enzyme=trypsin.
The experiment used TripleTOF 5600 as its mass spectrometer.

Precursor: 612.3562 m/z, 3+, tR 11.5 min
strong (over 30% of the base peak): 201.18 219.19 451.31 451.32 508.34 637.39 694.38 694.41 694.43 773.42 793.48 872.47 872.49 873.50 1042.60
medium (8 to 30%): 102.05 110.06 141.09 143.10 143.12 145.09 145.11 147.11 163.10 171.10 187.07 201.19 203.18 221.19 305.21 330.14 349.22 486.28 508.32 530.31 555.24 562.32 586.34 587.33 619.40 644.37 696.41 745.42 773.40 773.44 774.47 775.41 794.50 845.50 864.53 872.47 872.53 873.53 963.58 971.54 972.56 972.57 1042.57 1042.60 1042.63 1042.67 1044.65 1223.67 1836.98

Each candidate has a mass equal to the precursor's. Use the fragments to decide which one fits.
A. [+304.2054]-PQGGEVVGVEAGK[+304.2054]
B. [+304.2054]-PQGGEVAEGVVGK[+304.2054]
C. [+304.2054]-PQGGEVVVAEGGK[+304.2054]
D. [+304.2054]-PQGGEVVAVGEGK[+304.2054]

D fits best. How many b and y ions match? 9 for A, 8 for B, 10 for C and 13 for D.

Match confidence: almost certain, 99%
Fragment annotation: y1 +K[+304.2054] (451.32), y2 +G (508.34), y3 +E (637.39), y4 +G (694.41), y5 +V (793.48), y7 +VA (963.58), b2 +[+304.2054]-PQ (530.31), b3 +G (587.33), b4 +G (644.37), b5 +E (773.42), b6 +V (872.47), b7 +V (971.54), b8 +A (1042.57), y8-H2O (1044.65), a5 (745.42)